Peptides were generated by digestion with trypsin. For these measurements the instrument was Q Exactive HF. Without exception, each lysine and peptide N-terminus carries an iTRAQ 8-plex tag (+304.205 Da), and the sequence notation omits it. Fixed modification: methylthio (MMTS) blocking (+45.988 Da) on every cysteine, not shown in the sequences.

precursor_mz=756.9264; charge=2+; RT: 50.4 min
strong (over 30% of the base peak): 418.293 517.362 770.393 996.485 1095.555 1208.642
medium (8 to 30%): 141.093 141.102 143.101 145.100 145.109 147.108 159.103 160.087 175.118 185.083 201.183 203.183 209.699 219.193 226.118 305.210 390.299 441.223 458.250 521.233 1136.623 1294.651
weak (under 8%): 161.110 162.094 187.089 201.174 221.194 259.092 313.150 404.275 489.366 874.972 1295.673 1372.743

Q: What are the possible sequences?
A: IVPEGPSAPWR, almost certain

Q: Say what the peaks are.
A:
y9: 996.485
b1: 418.293
y10: 1095.555
b2: 517.362
y7: 770.393
y1: 175.118
tag ion: 305.210
y3-17: 441.223
a1: 390.299
y3: 458.250
int. GPSA: 313.150
a2: 489.366

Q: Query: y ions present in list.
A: y1, y3, y7, y9 and y10.